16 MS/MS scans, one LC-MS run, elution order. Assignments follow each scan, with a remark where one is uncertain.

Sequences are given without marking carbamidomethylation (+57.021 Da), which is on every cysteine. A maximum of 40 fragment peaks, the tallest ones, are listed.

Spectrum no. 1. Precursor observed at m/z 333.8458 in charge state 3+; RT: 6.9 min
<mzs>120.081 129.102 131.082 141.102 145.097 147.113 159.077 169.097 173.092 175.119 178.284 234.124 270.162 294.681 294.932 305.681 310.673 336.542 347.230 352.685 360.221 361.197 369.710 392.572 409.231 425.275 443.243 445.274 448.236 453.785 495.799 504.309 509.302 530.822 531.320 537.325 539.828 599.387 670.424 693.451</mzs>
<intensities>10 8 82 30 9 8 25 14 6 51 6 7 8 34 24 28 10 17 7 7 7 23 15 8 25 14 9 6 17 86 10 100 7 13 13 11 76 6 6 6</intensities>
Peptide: NFQAAHRR
Match probability: 99%
Monoisotopic mass: 998.5158 Da | Protein's organism: Mus musculus | Observed mass: 998.516 Da
Peak annotations:
mz,ion
120.08,immonium F
175.12,y1
234.12,a2
270.16,y4++
305.68,y5++
361.20,y6-NH3++
369.71,y6++
443.24,y7++

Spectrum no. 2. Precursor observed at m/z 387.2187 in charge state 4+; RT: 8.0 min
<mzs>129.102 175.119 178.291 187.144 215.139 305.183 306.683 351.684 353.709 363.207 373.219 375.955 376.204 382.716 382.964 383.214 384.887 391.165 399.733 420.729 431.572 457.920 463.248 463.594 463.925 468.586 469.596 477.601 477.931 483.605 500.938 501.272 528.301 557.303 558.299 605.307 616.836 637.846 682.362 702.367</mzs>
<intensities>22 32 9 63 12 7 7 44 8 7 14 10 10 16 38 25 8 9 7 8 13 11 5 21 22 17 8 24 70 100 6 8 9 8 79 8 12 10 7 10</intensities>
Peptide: [Acetyl]-MVLAAVPAPPPTSPR
Match probability: 60%
Close rivals: something else (40%)
Observed mass: 1544.846 Da
Peak annotations:
mz,ion
175.12,y1
376.20,y7++
382.72,precursor-H2O++++
382.96,precursor-NH3++++
383.21,precursor-NH3++++ 13C
501.27,y10-NH3++
557.30,y5

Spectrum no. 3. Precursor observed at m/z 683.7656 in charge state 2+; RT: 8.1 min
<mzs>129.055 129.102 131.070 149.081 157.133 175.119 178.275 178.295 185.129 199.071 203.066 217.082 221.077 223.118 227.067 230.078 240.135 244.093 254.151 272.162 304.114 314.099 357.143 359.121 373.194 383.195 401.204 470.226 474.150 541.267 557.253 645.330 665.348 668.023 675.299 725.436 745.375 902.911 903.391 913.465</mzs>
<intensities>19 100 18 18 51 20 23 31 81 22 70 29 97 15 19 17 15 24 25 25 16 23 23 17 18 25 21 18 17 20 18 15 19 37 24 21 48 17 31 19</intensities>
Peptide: LASESANDDNEDS
Match probability: 90%
Monoisotopic mass: 1365.5168 Da | Protein's organism: Mus musculus | Observed mass: 1365.517 Da
Peak annotations:
mz,ion
157.13,a2
185.13,b2
203.07,y2-H2O
221.08,y2
254.15,b3-H2O
272.16,b3
304.11,SES internal
359.12,DNE internal
383.20,b4-H2O
401.20,b4
470.23,b5-H2O
474.15,DDNE internal
541.27,b6-H2O

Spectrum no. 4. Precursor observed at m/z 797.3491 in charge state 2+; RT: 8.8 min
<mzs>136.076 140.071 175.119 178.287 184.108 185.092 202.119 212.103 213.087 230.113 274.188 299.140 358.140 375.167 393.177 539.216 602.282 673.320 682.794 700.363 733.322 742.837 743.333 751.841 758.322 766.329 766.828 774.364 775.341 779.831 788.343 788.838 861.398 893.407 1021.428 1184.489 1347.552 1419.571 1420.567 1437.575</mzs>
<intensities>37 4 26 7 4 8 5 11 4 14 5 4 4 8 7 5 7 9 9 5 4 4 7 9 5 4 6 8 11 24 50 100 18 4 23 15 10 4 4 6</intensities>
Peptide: QTYYCSTACQRR
Match probability: 90%
Monoisotopic mass: 1592.6824 Da | Protein's organism: Mus musculus | Observed mass: 1592.684 Da
Peak annotations:
mz,ion
136.08,immonium Y
175.12,y1
202.12,a2
212.10,b2-H2O
213.09,b2-NH3
230.11,b2
375.17,b3-H2O
393.18,b3
539.22,b4-NH3
602.28,y4-NH3
673.32,y5-NH3
682.79,y10++
733.32,y11++
774.36,y6-NH3
788.34,precursor-H2O++
788.84,precursor-NH3++
861.40,y7-NH3
1021.43,y8-NH3
1184.49,y9-NH3
1347.55,y10-NH3
1419.57,b11
1420.57,b11 13C

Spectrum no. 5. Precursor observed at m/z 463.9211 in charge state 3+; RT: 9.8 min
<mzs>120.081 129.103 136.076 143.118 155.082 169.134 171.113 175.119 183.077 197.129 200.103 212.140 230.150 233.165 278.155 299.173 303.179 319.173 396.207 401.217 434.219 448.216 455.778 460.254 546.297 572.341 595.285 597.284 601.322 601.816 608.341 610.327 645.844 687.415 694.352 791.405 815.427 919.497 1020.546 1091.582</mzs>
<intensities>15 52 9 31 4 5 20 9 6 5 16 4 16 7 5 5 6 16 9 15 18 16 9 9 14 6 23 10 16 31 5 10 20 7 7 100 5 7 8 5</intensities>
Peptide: AGAAAPTPPAPELAR
Match probability: 55%
Close rivals: VAIKTVNEAASMR (5%); something else (40%)
Another sequence also explains some of the peaks.
Observed mass: 1388.741 Da
Peak annotations under the best match:
mz,ion
175.12,y1
200.10,b3

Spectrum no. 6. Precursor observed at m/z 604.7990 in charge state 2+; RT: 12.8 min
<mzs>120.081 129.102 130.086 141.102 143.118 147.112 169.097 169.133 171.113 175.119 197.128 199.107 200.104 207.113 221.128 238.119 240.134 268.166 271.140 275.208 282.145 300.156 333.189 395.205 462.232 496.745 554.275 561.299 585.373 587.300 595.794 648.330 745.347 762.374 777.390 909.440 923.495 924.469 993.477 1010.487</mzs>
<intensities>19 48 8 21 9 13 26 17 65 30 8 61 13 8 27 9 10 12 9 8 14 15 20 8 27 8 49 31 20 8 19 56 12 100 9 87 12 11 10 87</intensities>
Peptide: TPTFNSVEASR
Match probability: 99%
Monoisotopic mass: 1207.5833 Da | Protein's organism: Mus musculus | Observed mass: 1207.583 Da
Peak annotations:
mz,ion
120.08,immonium F
171.11,a2
175.12,y1
199.11,b2
282.15,b3-H2O
300.16,b3
333.19,y3
462.23,y4
496.75,y9-H2O++
554.28,y10++
561.30,y5
595.79,precursor-H2O++
648.33,y6
745.35,y7-NH3
762.37,y7
909.44,y8
1010.49,y9

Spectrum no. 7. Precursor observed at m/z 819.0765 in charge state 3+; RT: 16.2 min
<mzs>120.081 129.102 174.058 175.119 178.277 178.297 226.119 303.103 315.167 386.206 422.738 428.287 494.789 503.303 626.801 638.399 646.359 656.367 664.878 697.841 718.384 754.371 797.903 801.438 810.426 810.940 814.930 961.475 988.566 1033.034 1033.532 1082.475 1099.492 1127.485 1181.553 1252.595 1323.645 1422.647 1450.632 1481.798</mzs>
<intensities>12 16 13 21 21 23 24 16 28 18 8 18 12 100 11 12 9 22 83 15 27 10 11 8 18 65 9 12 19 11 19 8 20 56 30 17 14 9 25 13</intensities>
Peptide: [Acetyl]-MEAPERAGGGEPPEPGGRPVLGPR
Match probability: 90%
Monoisotopic mass: 2454.2074 Da | Protein's organism: Mus musculus | Observed mass: 2454.208 Da
Peak annotations:
mz,ion
174.06,b1
175.12,y1
303.10,b2
494.79,y10-NH3++
503.30,y10++
638.40,y6
656.37,y13-NH3++
664.88,y13++
718.38,y22+++
814.93,y17++
988.57,y10-NH3
1033.03,y21-NH3++
1033.53,y21-NH3++ 13C
1099.49,a11
1127.49,b11
1450.63,b14

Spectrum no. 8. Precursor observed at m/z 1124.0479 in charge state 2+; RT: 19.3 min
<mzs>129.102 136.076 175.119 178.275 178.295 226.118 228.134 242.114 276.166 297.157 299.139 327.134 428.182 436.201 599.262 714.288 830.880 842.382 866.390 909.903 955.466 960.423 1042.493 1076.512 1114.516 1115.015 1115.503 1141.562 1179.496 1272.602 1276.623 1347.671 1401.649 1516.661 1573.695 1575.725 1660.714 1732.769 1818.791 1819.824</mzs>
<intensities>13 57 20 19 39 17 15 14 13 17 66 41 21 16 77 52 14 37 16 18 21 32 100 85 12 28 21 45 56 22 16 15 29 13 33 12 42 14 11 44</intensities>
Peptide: QVSLPSCQASLPSCQASALSR
Match probability: 90%
Monoisotopic mass: 2246.0784 Da | Protein's organism: Mus musculus | Observed mass: 2246.081 Da
Peak annotations:
mz,ion
175.12,y1
228.13,b2
297.16,b3-H2O
1076.51,y10
1276.62,y12
1347.67,y13
1819.82,y17
Likely interfering peptide: YYTSASGDEMVSLKDYCTR [z=2] - y2 276.17, b2 327.13, b3 428.18, y4 599.26, y5 714.29, y6 842.38, y7 955.47, y8 1042.49, y9 1141.56, y10 1272.60, y11 1401.65, y13 1573.70, y16 1818.79

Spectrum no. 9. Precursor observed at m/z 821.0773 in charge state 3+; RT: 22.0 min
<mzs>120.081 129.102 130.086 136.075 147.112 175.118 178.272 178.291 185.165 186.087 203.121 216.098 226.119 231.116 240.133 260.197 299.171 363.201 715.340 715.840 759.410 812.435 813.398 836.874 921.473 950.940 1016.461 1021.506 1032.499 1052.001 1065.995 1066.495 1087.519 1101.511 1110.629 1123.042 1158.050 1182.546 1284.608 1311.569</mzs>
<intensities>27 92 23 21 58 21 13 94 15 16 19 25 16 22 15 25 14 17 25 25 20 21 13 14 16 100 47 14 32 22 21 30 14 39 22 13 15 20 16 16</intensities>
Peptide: LVEDEERRWTDENIDMVALK
Match probability: 90%
Monoisotopic mass: 2460.1955 Da | Protein's organism: Mus musculus | Observed mass: 2460.210 Da
Peak annotations:
mz,ion
129.10,y1-H2O
130.09,y1-NH3
147.11,y1
185.17,a2
260.20,y2
715.34,b11++
715.84,b11++ 13C
836.87,b13++
950.94,b15++
1016.46,b16++
1052.00,y17-NH3++
1066.00,b17++
1066.50,b17++ 13C
1101.51,b18++
1158.05,b19++

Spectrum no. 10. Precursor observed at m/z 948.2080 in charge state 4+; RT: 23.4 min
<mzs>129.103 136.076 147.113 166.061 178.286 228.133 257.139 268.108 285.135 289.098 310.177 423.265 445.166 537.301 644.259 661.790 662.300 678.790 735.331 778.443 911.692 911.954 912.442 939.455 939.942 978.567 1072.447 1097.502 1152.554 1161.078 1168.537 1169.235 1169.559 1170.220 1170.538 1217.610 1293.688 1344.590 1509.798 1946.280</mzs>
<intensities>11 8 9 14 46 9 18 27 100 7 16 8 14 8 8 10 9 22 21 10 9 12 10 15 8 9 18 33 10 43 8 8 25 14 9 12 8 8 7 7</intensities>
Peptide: FHCQAASDSSHKIPISNFEFGHDQATVLQNLYK
Match probability: 90%
Monoisotopic mass: 3788.8005 Da | Protein's organism: Mus musculus | Observed mass: 3788.803 Da
Peak annotations:
mz,ion
129.10,y1-H2O
136.08,immonium Y
147.11,y1
228.13,NL internal
257.14,a2
285.14,b2
289.10,CQ internal
310.18,y2
423.27,y3
445.17,b3
537.30,y4
644.26,b5
678.79,b12++
735.33,b13++
778.44,y6
978.57,y8
1152.55,y20-NH3++
1161.08,y20++
1169.24,y31+++
1169.56,y31+++ 13C
1217.61,y21++

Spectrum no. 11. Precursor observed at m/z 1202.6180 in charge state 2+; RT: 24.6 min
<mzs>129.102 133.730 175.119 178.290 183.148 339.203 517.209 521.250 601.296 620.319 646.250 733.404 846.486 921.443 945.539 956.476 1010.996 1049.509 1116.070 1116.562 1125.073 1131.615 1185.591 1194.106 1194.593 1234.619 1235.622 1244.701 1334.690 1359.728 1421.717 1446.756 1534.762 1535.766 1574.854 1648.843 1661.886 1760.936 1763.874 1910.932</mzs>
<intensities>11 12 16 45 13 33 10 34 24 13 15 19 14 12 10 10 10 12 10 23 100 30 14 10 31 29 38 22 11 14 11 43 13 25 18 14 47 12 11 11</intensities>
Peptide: GVPLQFDINSVGKQTGMTLNER
Match probability: 60%
Close rivals: something else (40%)
Observed mass: 2403.221 Da
Peak annotations:
mz,ion
129.10,a2
175.12,y1
921.44,y8
1011.00,y18-NH3++
1049.51,y9
1194.11,precursor-NH3++
1234.62,y11
1235.62,y11 13C
1534.76,y14

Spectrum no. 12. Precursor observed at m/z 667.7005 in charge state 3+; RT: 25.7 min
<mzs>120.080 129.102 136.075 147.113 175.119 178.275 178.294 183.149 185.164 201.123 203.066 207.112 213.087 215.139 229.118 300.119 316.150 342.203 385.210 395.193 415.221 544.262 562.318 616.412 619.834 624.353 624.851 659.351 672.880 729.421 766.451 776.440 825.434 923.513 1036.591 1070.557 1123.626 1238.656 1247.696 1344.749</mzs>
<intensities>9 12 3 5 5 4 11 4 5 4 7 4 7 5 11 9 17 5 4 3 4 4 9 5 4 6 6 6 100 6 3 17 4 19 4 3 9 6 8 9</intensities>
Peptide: SDIVEIPPELQFSSIAKK
Match probability: 90%
Monoisotopic mass: 2000.0830 Da | Protein's organism: Mus musculus | Observed mass: 2000.080 Da
Peak annotations:
mz,ion
120.08,immonium F
129.10,y1-H2O
147.11,y1
201.12,SI internal
203.07,b2
229.12,DI internal
316.15,b3
342.20,IVE internal
415.22,b4
544.26,b5
624.35,y11++
624.85,y11++ 13C
672.88,y12++
729.42,y13++
1247.70,y11
1344.75,y12

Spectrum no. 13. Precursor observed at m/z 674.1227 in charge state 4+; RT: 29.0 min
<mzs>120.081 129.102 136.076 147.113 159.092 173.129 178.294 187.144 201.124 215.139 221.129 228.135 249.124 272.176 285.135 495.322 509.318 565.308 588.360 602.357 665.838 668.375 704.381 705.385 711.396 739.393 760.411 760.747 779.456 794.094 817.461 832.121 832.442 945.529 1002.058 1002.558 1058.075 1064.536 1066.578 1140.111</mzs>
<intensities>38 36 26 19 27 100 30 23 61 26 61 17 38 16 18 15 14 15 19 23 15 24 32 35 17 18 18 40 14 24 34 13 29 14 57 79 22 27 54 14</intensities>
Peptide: SLITFEGGSMIQVQKWLGKQTTIK
Match probability: 90%
Monoisotopic mass: 2692.4622 Da | Protein's organism: Mus musculus | Observed mass: 2692.462 Da
Peak annotations:
mz,ion
120.08,immonium F
129.10,y1-H2O
147.11,y1
159.09,immonium W
173.13,a2
187.14,IT-CO internal
201.12,b2
215.14,IT internal
221.13,TF-CO internal
228.14,QV internal
249.12,TF internal
668.38,y18+++
711.40,y19+++
760.41,y20+++
760.75,y20+++ 13C
779.46,y13++
794.09,y21+++
1002.06,y18++
1002.56,y18++ 13C
1058.08,y19-NH3++
1066.58,y19++
1140.11,y20++

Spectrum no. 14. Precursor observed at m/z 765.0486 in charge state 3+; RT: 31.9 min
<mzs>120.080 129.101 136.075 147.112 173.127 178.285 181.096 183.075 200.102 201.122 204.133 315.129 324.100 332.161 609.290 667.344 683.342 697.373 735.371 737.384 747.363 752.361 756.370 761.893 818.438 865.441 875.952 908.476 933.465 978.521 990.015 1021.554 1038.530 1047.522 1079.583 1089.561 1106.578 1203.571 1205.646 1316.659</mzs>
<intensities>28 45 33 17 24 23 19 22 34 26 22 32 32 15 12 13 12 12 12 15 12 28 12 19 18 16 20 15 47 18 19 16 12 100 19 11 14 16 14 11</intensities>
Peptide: AQDLDDLENTVATLRSEFQK
Match probability: 90%
Monoisotopic mass: 2292.1234 Da | Protein's organism: Mus musculus | Observed mass: 2292.124 Da
Peak annotations:
mz,ion
120.08,immonium F
129.10,y1-H2O
147.11,y1
173.13,TV-CO internal
183.08,b2-NH3
200.10,b2
201.12,TV internal
315.13,b3
697.37,y12++
761.89,y13++
818.44,y14++
875.95,y15++
933.47,y16++
990.02,y17++
1038.53,y18-H2O++
1047.52,y18++
1079.58,y9

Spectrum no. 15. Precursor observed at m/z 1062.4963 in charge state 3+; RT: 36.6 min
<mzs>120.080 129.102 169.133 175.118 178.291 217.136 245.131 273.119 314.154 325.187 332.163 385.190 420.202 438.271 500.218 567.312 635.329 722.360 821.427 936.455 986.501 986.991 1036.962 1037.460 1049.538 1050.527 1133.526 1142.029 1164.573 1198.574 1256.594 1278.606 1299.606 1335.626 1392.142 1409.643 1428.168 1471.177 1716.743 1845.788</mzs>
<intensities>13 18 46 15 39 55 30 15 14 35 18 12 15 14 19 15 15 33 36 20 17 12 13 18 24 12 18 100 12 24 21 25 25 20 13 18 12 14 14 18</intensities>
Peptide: LMSANASDLPLNIECFMNDLDVSSKMNR
Match probability: 99%
Monoisotopic mass: 3184.4661 Da | Protein's organism: Mus musculus | Observed mass: 3184.467 Da
Peak annotations:
mz,ion
120.08,immonium F
175.12,y1
217.14,a2
245.13,b2
273.12,SAN internal
314.15,b3-H2O
325.19,PLN internal
332.16,b3
385.19,b4-H2O
420.20,y3
438.27,LPLN internal
500.22,b5-NH3
567.31,PLNIE internal
635.33,y5
722.36,y6
821.43,y7
936.46,y8
1036.96,y17++
1037.46,y17++ 13C
1049.54,y9
1133.53,y19-NH3++
1142.03,y19++
1164.57,y10
1198.57,y20++
1278.61,y11
1299.61,y22++
1392.14,y24++
1409.64,y12
1471.18,y26++
1716.74,y14
1845.79,y15

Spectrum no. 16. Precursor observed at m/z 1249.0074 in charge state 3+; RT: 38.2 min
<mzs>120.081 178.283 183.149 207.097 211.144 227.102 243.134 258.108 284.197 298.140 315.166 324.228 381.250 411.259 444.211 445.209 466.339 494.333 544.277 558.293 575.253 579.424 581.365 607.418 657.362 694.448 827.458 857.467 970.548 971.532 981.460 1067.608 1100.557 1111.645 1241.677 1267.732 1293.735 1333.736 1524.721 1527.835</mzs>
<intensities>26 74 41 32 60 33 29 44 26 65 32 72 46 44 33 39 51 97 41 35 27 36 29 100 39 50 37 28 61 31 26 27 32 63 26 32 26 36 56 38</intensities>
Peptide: LGLPLLSPEFLLTGVLKQEATPEAFVLSNLEMSST
Match probability: 90%
Monoisotopic mass: 3743.9947 Da | Protein's organism: Mus musculus | Observed mass: 3744.000 Da
Peak annotations:
mz,ion
120.08,immonium F
207.10,y2
284.20,b3
298.14,PEA internal
315.17,LSN internal
324.23,LPL internal
381.25,b4
411.26,PLLS internal
444.21,SNLE internal
445.21,PEAF internal
466.34,a5
494.33,b5
544.28,PEAFV internal
579.42,a6
607.42,b6
657.36,PEAFVL internal
694.45,b7
981.46,y9
1067.61,b10
1524.72,y14

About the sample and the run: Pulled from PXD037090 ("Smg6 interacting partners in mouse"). The sample analysed here came from Mus musculus. The enzyme used for digestion was trypsin. Fragmentation by HCD; spectra measured on LTQ Orbitrap Elite.